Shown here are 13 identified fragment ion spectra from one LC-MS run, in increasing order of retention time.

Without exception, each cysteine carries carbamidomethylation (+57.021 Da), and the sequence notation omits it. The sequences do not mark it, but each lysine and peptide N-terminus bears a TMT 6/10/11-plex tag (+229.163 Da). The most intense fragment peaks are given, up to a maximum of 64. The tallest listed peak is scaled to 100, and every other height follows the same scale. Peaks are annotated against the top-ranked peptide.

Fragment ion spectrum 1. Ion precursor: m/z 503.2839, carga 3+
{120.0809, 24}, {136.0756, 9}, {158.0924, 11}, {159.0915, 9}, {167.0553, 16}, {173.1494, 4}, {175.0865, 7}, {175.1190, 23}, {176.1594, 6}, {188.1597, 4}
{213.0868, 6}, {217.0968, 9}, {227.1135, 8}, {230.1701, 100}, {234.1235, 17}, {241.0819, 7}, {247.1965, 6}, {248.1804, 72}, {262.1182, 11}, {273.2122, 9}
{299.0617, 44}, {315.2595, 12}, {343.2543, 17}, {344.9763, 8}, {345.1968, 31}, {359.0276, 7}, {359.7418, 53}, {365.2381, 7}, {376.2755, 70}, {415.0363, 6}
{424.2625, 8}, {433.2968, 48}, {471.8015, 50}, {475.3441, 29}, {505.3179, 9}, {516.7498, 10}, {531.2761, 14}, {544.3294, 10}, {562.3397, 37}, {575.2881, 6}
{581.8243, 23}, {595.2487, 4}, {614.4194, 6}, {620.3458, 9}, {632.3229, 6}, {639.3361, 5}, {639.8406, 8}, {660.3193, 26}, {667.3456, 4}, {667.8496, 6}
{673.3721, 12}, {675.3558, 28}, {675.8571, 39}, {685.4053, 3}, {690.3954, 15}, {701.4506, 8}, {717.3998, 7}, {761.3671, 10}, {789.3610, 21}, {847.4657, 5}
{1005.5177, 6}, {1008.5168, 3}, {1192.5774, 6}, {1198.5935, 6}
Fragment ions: 376.2755 y1, 475.3441 y2, 359.7418 y4^2+, 424.2625 y5^2+, 581.8243 y7^2+, 345.1968 b1, 531.2761 b2, 660.3193 b3, 789.3610 b4, 516.7498 b6^2+, 614.4194 y3-NH3, 701.4506 y4-NH3, 632.3229 a3, 761.3671 a4, 159.0915 imm. W, 230.1701 intact tag
Proposed sequence: DWEESRVK with an M+1 precursor (almost certain)
Elemental formula: C61[13C]8H109N15[15N]2O20
Share of listed intensity explained: 39%
Cleavages seen: 6 of 7
Measured neutral mass: 1506.830 Da (M+1 peak)

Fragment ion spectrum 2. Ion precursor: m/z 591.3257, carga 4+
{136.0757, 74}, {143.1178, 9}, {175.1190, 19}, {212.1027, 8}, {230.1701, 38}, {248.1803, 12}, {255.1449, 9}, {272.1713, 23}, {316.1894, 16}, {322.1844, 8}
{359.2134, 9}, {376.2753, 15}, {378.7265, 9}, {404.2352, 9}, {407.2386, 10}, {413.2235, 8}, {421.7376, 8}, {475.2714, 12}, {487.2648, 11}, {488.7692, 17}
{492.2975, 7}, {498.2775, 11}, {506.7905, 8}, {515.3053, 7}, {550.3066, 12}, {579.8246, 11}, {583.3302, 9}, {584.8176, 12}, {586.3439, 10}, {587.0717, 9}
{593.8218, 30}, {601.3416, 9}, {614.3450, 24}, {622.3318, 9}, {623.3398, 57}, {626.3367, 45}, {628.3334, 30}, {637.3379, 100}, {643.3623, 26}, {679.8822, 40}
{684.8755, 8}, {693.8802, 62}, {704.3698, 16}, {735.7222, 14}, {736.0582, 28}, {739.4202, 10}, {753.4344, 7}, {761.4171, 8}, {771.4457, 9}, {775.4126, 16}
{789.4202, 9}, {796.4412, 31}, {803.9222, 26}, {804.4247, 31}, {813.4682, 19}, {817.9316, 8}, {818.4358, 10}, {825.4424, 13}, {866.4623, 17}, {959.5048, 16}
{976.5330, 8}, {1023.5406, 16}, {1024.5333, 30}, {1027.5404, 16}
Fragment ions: 175.1190 y1, 272.1713 y2, 515.3053 y4, 586.3439 y5, 643.3623 y6, 322.1844 y6^2+, 378.7265 y7^2+, 813.4682 y8, 407.2386 y8^2+, 976.5330 y9, 488.7692 y9^2+, 704.3698 y14^2+, 789.4202 y16^2+, 817.9316 y17^2+, 866.4623 y18^2+, 1023.5406 y21^2+, 404.2352 b2, 475.2714 b3, 316.1894 b4^2+, 421.7376 b7^2+, 506.7905 b9^2+, 550.3066 b10^2+, 593.8218 b11^2+, 637.3379 b12^2+, 693.8802 b13^2+, 775.4126 b14^2+, 803.9222 b15^2+, 255.1449 y2-NH3, 498.2775 y4-NH3, 626.3367 y6-NH3, 739.4202 y7-NH3, 796.4412 y8-NH3, 959.5048 y9-NH3, 579.8246 y11-H2O^2+, 623.3398 y12-H2O^2+, 614.3450 b4-NH3, 825.4424 b7-NH3, 413.2235 b7-NH3^2+, 584.8176 b11-H2O^2+, 628.3334 b12-H2O^2+, 684.8755 b13-H2O^2+, 587.0717 prec-NH3^4+, 212.1027 internal PGG, 136.0757 imm. Y, 230.1701 intact tag, 804.4247 b15^2+ isotope, 818.4358 y17^2+ isotope
Proposed sequence: SSARPGGLGSSSLYGLGASRPR (almost certain)
Elemental formula: C97[13C]4H169N32[15N]O32
Mass error: +0.9 ppm
Share of listed intensity explained: 80%
Cleavages seen: 20 of 21
Measured neutral mass: 2361.274 Da

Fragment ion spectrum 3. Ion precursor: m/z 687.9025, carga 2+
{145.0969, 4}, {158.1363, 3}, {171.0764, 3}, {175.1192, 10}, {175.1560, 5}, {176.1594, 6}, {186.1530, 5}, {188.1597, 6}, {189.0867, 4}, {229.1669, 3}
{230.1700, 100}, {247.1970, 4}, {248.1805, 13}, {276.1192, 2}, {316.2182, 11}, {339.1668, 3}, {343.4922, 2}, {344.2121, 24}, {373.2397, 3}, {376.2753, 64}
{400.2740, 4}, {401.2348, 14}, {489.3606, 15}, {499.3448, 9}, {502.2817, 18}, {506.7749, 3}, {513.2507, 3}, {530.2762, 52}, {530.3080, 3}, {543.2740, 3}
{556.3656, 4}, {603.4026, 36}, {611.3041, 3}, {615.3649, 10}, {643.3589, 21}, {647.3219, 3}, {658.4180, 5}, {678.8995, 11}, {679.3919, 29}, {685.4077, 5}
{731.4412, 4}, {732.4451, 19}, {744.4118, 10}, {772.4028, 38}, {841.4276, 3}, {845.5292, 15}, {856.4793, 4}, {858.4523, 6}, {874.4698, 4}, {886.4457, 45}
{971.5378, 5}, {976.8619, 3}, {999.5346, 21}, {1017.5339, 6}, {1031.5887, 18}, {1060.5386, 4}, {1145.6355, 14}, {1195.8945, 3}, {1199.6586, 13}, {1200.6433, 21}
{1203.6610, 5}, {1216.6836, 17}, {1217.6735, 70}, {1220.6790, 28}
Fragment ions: 376.2753 y1, 489.3606 y2, 603.4026 y3, 732.4451 y4, 845.5292 y5, 1031.5887 y7, 344.2121 b1, 401.2348 b2, 530.2762 b3, 643.3589 b4, 772.4028 b5, 886.4457 b6, 999.5346 b7, 513.2507 b3-NH3, 316.2182 a1, 373.2397 a2, 502.2817 a3, 615.3649 a4, 744.4118 a5, 858.4523 a6, 971.5378 a7, 678.8995 prec-H2O^2+, 679.3919 prec-NH3^2+, 230.1700 intact tag
Proposed sequence: NGELENIK (almost certain)
Elemental formula: C54[13C]8H105N13[15N]2O19
Mass error: -1.1 ppm
Share of listed intensity explained: 65%
Cleavages seen: 7 of 7
Measured neutral mass: 1373.790 Da

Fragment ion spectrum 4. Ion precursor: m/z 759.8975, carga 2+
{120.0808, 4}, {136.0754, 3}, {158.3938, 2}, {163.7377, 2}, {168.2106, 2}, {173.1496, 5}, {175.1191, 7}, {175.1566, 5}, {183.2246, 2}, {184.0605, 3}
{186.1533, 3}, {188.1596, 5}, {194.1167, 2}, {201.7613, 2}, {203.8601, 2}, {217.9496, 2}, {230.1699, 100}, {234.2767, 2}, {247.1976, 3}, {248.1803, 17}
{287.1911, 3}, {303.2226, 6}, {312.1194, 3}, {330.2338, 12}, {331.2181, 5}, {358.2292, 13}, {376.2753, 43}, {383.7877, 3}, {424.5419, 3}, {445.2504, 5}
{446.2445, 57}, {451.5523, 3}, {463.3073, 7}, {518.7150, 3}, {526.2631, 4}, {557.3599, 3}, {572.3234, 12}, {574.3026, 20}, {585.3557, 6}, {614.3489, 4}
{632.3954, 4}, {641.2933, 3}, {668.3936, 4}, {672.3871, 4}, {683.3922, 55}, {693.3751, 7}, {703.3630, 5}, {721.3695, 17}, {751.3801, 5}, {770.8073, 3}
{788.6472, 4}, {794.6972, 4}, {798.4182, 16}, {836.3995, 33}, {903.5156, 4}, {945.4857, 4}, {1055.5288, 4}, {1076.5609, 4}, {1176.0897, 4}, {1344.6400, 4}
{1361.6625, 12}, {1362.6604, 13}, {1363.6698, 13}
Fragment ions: 376.2753 y1, 463.3073 y2, 683.3922 y4, 798.4182 y5, 945.4857 y6, 331.2181 b1, 446.2445 b2, 574.3026 b3, 721.3695 b4, 836.3995 b5, 1055.5288 y7-H2O, 703.3630 b4-H2O, 303.2226 a1, 693.3751 a4, 751.3801 prec-NH3^2+, 120.0808 imm. F, 136.0754 imm. Y, 230.1699 intact tag
Proposed sequence: TDQFN[+0.9840]GYSK (almost certain)
Elemental formula: C62[13C]8H105N13[15N]2O22
Mass error: +2.4 ppm
Share of listed intensity explained: 63%
Cleavages seen: 7 of 8
Measured neutral mass: 1517.780 Da

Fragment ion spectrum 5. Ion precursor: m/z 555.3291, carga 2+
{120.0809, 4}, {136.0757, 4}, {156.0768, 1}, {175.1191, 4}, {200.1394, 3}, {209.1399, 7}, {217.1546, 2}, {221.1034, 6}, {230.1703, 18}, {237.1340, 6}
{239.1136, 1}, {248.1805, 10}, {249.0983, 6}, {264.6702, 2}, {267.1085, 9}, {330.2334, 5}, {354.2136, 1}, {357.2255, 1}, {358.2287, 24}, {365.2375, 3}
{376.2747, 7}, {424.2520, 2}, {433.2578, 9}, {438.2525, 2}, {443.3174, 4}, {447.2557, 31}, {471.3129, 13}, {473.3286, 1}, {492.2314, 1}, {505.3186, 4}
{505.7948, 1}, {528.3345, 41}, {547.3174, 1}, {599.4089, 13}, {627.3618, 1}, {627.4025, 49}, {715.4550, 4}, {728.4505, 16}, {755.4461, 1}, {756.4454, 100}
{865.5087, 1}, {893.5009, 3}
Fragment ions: 217.1546 y2, 354.2136 y3, 358.2287 b1, 471.3129 b2, 528.3345 b3, 627.4025 b4, 756.4454 b5, 893.5009 b6, 447.2557 b6^2+, 438.2525 b6-H2O^2+, 330.2334 a1, 443.3174 a2, 599.4089 a4, 728.4505 a5, 865.5087 a6, 209.1399 internal HV-CO, 237.1340 internal HV, 239.1136 internal EH-CO, 249.0983 internal EH-H2O, 267.1085 internal EH, 230.1703 intact tag
Proposed sequence: QIGVEHVV (almost certain)
Elemental formula: C47[13C]4H85N12[15N]O14
Mass error: -0.6 ppm
Share of listed intensity explained: 83%
Cleavages seen: 6 of 7
Measured neutral mass: 1108.644 Da

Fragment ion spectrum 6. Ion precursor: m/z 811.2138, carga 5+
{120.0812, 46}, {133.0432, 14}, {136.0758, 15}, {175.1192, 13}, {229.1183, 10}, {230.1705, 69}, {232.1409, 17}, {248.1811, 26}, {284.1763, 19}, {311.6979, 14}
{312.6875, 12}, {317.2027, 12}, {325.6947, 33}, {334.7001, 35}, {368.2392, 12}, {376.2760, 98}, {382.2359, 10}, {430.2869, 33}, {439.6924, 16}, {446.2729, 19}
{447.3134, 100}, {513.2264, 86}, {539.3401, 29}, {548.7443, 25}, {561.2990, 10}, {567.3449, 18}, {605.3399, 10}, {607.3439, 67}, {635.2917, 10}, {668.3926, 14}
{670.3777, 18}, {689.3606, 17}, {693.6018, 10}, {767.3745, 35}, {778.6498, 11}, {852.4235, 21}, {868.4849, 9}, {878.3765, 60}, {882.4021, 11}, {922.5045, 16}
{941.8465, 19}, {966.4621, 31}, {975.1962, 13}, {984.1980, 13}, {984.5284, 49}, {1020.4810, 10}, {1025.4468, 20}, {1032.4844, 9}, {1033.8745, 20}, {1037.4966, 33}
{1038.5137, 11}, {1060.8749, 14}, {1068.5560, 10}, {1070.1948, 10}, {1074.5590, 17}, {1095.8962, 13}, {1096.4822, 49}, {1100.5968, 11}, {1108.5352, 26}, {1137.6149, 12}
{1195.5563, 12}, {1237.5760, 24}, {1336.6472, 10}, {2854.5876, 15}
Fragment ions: 376.2760 y1, 447.3134 y2, 607.3439 y3, 767.3745 y4, 882.4021 y5, 317.2027 b1, 430.2869 b2, 567.3449 b3, 284.1763 b3^2+, 668.3926 b4, 334.7001 b4^2+, 1100.5968 b8, 922.5045 b20^3+, 984.5284 b22^3+, 325.6947 b4-H2O^2+, 382.2359 b5-H2O^2+, 120.0812 imm. F, 133.0432 imm. C(cam), 136.0758 imm. Y, 230.1705 intact tag
Proposed sequence: SLHTLFGDKLCTVATLRETYGEM[+15.9949]ADCCAK with an M+1 precursor (highly likely)
Elemental formula: C165[13C]12H287N42[15N]3O54S4
Share of listed intensity explained: 46%
Cleavages seen: 12 of 28
Measured neutral mass: 4051.033 Da (M+1 peak)

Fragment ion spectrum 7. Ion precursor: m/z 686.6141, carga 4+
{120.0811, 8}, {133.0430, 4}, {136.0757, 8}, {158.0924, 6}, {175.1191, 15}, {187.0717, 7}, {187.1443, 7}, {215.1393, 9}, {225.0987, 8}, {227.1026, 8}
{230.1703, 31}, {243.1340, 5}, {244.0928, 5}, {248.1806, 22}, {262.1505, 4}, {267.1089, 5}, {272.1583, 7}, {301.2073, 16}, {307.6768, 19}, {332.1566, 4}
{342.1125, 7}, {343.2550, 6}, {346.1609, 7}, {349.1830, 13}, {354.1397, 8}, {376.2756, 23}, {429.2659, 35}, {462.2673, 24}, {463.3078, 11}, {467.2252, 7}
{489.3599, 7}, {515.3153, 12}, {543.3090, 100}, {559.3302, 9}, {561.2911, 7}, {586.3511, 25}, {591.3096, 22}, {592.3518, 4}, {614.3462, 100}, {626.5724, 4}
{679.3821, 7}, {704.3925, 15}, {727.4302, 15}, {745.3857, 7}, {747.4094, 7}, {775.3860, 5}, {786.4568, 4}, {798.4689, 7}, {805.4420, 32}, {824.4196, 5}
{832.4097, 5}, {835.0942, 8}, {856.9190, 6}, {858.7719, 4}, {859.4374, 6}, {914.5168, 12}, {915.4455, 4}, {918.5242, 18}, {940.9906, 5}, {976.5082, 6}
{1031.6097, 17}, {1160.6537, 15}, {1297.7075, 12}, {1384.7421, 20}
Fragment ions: 175.1191 y1, 262.1505 y2, 349.1830 y3, 462.2673 y4, 591.3096 y5, 704.3925 y6, 805.4420 y7, 918.5242 y8, 1031.6097 y9, 1160.6537 y10, 1297.7075 y11, 1384.7421 y12, 301.2073 b1, 429.2659 b2, 543.3090 b3, 614.3462 b4, 727.4302 b5, 798.4689 b6, 158.0924 y1-NH3, 332.1566 y3-NH3, 515.3153 a3, 586.3511 a4, 187.0717 internal GE, 187.1443 internal IT-CO, 215.1393 internal IT, 225.0987 internal SH, 243.1340 internal EL, 244.0928 internal GEG, 267.1089 internal HE, 354.1397 internal SHE, 467.2252 internal ISHE, 230.1703 intact tag
Proposed sequence: AQNAIAGEGM[+15.9949]GISHELITLEISSR with an M+1 precursor (almost certain)
Elemental formula: C113[13C]4H197N32[15N]O40S
Share of listed intensity explained: 71%
Cleavages seen: 18 of 23
Measured neutral mass: 2742.427 Da (M+1 peak)

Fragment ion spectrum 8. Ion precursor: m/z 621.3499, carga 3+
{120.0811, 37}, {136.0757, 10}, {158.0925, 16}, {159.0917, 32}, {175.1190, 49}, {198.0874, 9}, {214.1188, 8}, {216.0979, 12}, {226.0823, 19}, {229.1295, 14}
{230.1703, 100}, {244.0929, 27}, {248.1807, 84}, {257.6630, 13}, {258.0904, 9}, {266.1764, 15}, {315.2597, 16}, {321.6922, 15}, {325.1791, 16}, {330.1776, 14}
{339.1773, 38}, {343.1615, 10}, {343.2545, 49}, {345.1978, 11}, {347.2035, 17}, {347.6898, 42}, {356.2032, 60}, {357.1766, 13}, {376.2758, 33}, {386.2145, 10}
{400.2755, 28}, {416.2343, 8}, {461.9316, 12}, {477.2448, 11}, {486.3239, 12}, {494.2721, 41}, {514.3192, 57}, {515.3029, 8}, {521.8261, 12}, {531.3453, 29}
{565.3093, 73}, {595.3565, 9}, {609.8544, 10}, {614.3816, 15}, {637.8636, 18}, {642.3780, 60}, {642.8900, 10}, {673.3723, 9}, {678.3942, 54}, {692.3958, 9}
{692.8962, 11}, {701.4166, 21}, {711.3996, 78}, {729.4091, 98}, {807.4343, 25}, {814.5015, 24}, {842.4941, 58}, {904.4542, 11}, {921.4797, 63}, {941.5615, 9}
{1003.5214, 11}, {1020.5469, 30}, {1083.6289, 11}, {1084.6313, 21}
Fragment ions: 175.1190 y1, 347.2035 y3, 494.2721 y4, 565.3093 y5, 678.3942 y6, 807.4343 y7, 921.4797 y8, 1020.5469 y9, 343.2545 b1, 400.2755 b2, 514.3192 b3, 642.3780 b4, 729.4091 b5, 842.4941 b6, 941.5615 b7, 158.0925 y1-NH3, 229.1295 y2-NH3, 330.1776 y3-NH3, 477.2448 y4-NH3, 904.4542 y8-NH3, 1003.5214 y9-NH3, 711.3996 b5-H2O, 315.2597 a1, 486.3239 a3, 614.3816 a4, 701.4166 a5, 814.5015 a6, 198.0874 internal QS-H2O, 214.1188 internal VN, 216.0979 internal QS, 226.0823 internal NE-H2O, 244.0929 internal NE, 343.1615 internal VNE, 357.1766 internal NEL, 120.0811 imm. F, 230.1703 intact tag
Proposed sequence: IGNQSLVNELAFTAR (almost certain)
Elemental formula: C79[13C]4H137N22[15N]O25
Mass error: +1.0 ppm
Share of listed intensity explained: 68%
Cleavages seen: 13 of 14
Measured neutral mass: 1861.028 Da

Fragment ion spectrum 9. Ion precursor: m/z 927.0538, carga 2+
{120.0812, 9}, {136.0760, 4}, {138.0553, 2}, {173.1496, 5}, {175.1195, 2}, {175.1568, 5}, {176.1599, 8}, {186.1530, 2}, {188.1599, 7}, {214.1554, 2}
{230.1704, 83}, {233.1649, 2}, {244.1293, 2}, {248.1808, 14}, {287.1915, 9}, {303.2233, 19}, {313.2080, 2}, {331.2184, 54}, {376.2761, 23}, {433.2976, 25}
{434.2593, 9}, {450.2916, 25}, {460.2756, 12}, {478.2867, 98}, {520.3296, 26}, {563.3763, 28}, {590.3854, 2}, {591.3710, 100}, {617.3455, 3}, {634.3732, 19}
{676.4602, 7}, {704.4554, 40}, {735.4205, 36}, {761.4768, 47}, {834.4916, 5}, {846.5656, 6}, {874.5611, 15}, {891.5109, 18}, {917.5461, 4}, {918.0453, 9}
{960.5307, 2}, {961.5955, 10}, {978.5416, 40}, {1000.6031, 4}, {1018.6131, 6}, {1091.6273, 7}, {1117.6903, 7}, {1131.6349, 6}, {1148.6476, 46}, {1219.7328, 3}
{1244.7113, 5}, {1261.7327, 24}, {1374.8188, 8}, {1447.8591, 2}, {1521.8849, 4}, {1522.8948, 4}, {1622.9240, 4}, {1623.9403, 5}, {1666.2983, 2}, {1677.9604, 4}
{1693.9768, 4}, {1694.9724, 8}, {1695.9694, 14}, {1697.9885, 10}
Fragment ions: 376.2761 y1, 433.2976 y2, 520.3296 y3, 634.3732 y4, 735.4205 y5, 834.4916 y6, 891.5109 y7, 978.5416 y8, 1091.6273 y9, 1148.6476 y10, 1261.7327 y11, 1374.8188 y12, 1521.8849 y13, 331.2184 b1, 478.2867 b2, 591.3710 b3, 704.4554 b4, 761.4768 b5, 874.5611 b6, 961.5955 b7, 1018.6131 b8, 1117.6903 b9, 617.3455 y4-NH3, 960.5307 y8-H2O, 1244.7113 y11-NH3, 460.2756 b2-H2O, 1000.6031 b8-H2O, 303.2233 a1, 450.2916 a2, 563.3763 a3, 676.4602 a4, 846.5656 a6, 917.5461 prec-H2O^2+, 918.0453 prec-NH3^2+, 244.1293 internal SGV, 120.0812 imm. F, 230.1704 intact tag, 1522.8948 y13 isotope
Proposed sequence: TFIIGISGVTNSGK with an M+1 precursor (almost certain)
Elemental formula: C78[13C]8H144N18[15N]2O24
Share of listed intensity explained: 87%
Cleavages seen: 13 of 13
Measured neutral mass: 1852.093 Da (M+1 peak)

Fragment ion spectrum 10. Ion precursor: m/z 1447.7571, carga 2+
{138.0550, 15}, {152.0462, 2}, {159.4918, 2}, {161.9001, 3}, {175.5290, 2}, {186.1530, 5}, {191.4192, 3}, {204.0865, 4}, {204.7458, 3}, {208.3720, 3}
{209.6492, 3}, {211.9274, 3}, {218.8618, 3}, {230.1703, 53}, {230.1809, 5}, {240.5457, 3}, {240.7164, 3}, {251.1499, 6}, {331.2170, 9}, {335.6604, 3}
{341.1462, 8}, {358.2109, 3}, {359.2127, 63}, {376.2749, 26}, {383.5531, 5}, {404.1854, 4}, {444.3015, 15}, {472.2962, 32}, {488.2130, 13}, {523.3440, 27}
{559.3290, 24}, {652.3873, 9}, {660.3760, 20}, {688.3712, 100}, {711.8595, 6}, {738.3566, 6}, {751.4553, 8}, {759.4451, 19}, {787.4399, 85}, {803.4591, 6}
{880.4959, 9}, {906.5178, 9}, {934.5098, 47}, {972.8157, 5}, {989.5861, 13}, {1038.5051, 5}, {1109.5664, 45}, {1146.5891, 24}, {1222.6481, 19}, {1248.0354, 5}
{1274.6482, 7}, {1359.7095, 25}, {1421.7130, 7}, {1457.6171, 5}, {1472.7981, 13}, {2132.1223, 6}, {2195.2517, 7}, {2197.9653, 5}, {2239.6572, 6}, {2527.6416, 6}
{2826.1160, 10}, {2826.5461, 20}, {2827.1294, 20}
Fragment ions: 376.2749 y1, 523.3440 y2, 652.3873 y3, 751.4553 y4, 880.4959 y5, 1109.5664 y8, 1222.6481 y9, 1359.7095 y10, 1472.7981 y11, 359.2127 b1, 472.2962 b2, 559.3290 b3, 688.3712 b4, 787.4399 b5, 934.5098 b6, 1146.5891 b8, 1274.6482 b9, 1421.7130 b10, 331.2170 a1, 444.3015 a2, 660.3760 a4, 759.4451 a5, 906.5178 a6, 251.1499 internal IH, 341.1462 internal PDQ, 488.2130 internal FPDQ, 738.3566 internal PDQFIH, 230.1703 intact tag
Proposed sequence: EISEVFPDQFIHLGGDEVEFK with an M+1 precursor (almost certain)
Elemental formula: C128[13C]8H203N27[15N]2O40
Share of listed intensity explained: 78%
Cleavages seen: 17 of 20
Measured neutral mass: 2893.500 Da (M+1 peak)

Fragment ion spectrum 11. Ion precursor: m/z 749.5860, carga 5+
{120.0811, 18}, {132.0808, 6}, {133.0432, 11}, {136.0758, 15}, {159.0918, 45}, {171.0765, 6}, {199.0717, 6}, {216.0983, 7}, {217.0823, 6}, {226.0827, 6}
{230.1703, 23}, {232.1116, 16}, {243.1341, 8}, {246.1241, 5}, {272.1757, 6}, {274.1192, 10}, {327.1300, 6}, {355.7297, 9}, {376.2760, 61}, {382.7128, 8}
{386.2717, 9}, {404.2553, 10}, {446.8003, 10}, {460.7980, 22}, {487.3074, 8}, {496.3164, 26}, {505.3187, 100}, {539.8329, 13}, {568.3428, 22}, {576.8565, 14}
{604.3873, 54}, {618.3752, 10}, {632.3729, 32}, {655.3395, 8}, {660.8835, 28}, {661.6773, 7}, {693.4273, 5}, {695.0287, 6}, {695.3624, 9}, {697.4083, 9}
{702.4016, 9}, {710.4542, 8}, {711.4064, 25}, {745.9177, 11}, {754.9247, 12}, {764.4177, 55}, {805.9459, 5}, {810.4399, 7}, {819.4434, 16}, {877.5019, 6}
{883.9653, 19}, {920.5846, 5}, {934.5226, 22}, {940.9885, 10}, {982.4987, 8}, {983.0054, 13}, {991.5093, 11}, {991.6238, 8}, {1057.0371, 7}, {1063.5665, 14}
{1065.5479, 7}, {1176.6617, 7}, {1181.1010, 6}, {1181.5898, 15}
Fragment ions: 376.2760 y1, 505.3187 y2, 604.3873 y3, 764.4177 y4, 382.7128 y4^2+, 877.5019 y5, 934.5226 y6, 1063.5665 y7, 386.2717 b1, 710.4542 b4, 355.7297 b4^2+, 404.2553 b5^2+, 920.5846 b6, 460.7980 b6^2+, 991.6238 b7, 496.3164 b7^2+, 539.8329 b8^2+, 568.3428 b9^2+, 632.3729 b10^2+, 660.8835 b11^2+, 711.4064 b12^2+, 754.9247 b13^2+, 819.4434 b14^2+, 883.9653 b15^2+, 940.9885 b16^2+, 991.5093 b17^2+, 487.3074 y2-H2O, 693.4273 b4-NH3, 702.4016 b12-H2O^2+, 745.9177 b13-H2O^2+, 810.4399 b14-H2O^2+, 982.4987 b17-H2O^2+, 983.0054 b17-NH3^2+, 1181.5898 b20-NH3^2+, 199.0717 internal SE-H2O, 216.0983 internal NT, 217.0823 internal SE, 243.1341 internal LE, 246.1241 internal SW-CO, 274.1192 internal SW, 120.0811 imm. F, 133.0432 imm. C(cam), 136.0758 imm. Y, 159.0918 imm. W, 230.1703 intact tag
Proposed sequence: RPLNPLASGQGTSEENTFYSWLEGLCVEK with an M+3 precursor (almost certain)
Elemental formula: C160[13C]8H260N40[15N]2O52S
Share of listed intensity explained: 85%
Cleavages seen: 22 of 28
Measured neutral mass: 3742.894 Da (M+3 peak)

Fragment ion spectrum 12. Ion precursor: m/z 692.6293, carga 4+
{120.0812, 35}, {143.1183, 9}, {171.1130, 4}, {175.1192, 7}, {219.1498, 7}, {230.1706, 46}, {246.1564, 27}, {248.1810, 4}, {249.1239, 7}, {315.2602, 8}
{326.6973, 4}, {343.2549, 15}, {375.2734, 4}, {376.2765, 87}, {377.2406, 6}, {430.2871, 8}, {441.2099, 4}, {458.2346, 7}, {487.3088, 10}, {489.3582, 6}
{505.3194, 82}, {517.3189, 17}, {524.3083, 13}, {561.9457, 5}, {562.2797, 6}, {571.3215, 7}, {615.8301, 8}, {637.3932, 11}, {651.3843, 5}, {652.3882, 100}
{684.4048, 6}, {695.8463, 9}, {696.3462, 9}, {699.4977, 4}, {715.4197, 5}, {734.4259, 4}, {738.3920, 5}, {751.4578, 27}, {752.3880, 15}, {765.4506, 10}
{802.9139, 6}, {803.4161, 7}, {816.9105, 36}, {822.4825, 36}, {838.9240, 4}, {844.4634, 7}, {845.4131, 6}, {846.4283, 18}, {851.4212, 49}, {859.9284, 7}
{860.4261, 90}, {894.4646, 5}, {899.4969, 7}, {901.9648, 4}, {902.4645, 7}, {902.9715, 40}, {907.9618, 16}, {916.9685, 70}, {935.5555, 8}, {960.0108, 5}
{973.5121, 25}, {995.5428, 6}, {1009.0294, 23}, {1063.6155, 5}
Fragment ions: 376.2765 y1, 505.3194 y2, 652.3882 y3, 326.6973 y3^2+, 751.4578 y4, 343.2549 b1, 430.2871 b2, 517.3189 b3, 715.4197 b5, 844.4634 b6, 615.8301 b9^2+, 695.8463 b10^2+, 752.3880 b11^2+, 816.9105 b12^2+, 860.4261 b13^2+, 916.9685 b14^2+, 973.5121 b15^2+, 1009.0294 b16^2+, 487.3088 y2-H2O, 734.4259 y4-NH3, 851.4212 b13-H2O^2+, 907.9618 b14-H2O^2+, 315.2602 a1, 143.1183 internal AV-CO, 171.1130 internal AV, 120.0812 imm. F, 230.1706 intact tag, 696.3462 b10^2+ isotope
Proposed sequence: ISSPTETERCIESLIAVFQ[+0.9840]K (almost certain)
Elemental formula: C116[13C]8H205N27[15N]2O39S
Mass error: +0.1 ppm
Share of listed intensity explained: 72%
Cleavages seen: 16 of 19
Measured neutral mass: 2766.488 Da

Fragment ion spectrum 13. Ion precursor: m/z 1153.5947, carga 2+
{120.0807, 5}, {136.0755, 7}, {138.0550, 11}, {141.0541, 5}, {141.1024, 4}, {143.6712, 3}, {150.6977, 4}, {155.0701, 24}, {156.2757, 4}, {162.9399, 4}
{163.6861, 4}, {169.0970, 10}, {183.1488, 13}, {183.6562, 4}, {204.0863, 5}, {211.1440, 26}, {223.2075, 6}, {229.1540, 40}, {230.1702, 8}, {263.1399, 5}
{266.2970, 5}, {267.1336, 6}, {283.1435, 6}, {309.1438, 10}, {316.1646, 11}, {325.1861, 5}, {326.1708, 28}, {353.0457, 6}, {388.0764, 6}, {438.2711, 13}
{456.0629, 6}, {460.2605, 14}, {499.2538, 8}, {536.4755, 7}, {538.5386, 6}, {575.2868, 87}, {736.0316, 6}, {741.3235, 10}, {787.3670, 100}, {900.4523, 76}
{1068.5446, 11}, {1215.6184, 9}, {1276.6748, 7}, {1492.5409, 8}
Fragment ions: 229.1540 y2, 460.2605 b2, 575.2868 b3, 787.3670 b5, 900.4523 b6, 1068.5446 b8, 1215.6184 b9, 211.1440 y2-H2O, 325.1861 y3-H2O, 326.1708 y3-NH3, 438.2711 y4-H2O, 141.1024 internal PA-CO, 169.0970 internal PA, 316.1646 internal PAF, 741.3235 internal PAFYFD, 120.0807 imm. F, 136.0755 imm. Y, 230.1702 intact tag
Proposed sequence: TEDPDLPAFYFDPLINPI (highly likely)
Elemental formula: C107[13C]4H161N20[15N]O32
Mass error: +1.2 ppm
Share of listed intensity explained: 72%
Cleavages seen: 7 of 17
Measured neutral mass: 2305.175 Da

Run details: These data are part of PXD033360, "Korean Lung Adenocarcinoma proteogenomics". The sample originates from Homo sapiens. Conditions of this sample: material: lung tissue; clinical group: never-smoker lung adenocarcinoma without EGFR or ALK alteration; extract: tryptic peptides, high-pH reversed-phase fraction, global proteome; fraction: 7. Cleaved with trypsin. Mass spectrometer: Q Exactive. Fragmentation method: HCD.